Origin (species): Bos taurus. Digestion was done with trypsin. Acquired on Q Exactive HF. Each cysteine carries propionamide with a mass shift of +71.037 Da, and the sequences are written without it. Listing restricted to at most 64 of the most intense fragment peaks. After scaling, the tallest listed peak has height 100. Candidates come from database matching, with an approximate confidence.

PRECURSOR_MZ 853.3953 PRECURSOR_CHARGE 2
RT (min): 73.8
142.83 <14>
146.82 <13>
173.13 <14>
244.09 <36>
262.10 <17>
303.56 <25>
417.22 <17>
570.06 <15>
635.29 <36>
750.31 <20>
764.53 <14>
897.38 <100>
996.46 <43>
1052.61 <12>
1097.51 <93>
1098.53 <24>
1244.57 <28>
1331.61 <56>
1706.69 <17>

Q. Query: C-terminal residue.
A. Arginine, R.

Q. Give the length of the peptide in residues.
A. Its length is 16 residues.

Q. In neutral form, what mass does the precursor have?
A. 1704.776 Da, which is the difference m/z − 1.00728 multiplied by 2.

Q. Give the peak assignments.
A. 417.22 [y_4], 635.29 [y_6], 750.31 [y_7], 897.38 [y_8], 996.46 [y_9], 1097.51 [y_10], 1244.57 [y_11], 1331.61 [y_12], 262.10 [b_3], 244.09 [b_3-H2O]

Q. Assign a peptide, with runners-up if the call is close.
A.
1) SSSLSFTVFDMSGQGR | almost certain

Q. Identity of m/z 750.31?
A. m/z 750.31 is y_7: the last 7 residues (DMSGQGR), charge 1+.

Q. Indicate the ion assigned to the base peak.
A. m/z 897.38 is due to y_8, that is, the last 8 residues (FDMSGQGR), charge 1+.

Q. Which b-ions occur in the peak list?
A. b3.

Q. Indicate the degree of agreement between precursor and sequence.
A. That is an error of -1.0 ppm, since the calculated m/z is 853.3961.